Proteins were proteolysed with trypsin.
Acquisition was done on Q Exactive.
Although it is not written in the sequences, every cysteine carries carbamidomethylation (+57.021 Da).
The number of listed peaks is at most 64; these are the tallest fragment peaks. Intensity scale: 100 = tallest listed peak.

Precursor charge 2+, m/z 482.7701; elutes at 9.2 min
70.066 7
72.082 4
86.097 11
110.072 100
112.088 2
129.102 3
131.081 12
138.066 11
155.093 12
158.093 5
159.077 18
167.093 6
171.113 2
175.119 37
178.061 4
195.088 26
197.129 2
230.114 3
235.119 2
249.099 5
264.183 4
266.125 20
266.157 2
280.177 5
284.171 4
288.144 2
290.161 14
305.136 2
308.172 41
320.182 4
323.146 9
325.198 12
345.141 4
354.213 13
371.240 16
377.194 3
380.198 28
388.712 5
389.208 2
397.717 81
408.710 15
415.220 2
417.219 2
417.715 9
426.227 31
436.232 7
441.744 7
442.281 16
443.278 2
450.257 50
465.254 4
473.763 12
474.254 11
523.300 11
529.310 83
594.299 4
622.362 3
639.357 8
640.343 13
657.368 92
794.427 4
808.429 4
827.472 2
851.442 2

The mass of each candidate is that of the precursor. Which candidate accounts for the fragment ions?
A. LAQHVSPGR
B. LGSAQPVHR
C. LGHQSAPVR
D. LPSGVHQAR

(C)
The b and y ion matches total 3 for A, 6 for B, 13 for C and 3 for D.

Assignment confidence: 0.99
Marked peaks: 70.066 Imm-P | 72.082 Imm-V | 86.097 Imm-L/I | 110.072 Imm-H | 112.088 Imm-R-NH3 | 158.093 y1-NH3 | 167.093 int(GH-CO) | 171.113 b2 | 175.119 y1 | 195.088 int(GH) | 197.129 int(PV) | 266.125 int(HQ) | 280.177 a3 | 290.161 b3-H2O | 308.172 b3 | 320.182 y6-H2O^2+ | 323.146 int(GHQ) | 354.213 y3-NH3 | 371.240 y3 | 388.712 y7-H2O^2+ | 389.208 y7-NH3^2+ | 397.717 y7^2+ | 417.219 y8-H2O^2+ | 417.715 y8-NH3^2+ | 426.227 y8^2+ | 436.232 b4 | 442.281 y4 | 473.763 precursor-H2O^2+ | 474.254 precursor-NH3^2+ | 529.310 y5 | 594.299 b6 | 639.357 y6-H2O | 640.343 y6-NH3 | 657.368 y6 | 794.427 y7 | 851.442 y8
Likely interfering peptide: SAADVPAAHK [z=2] - 159.077 b2 | 230.114 b3 | 284.171 y2 | 345.141 b4 | 523.300 y5 | 808.429 y8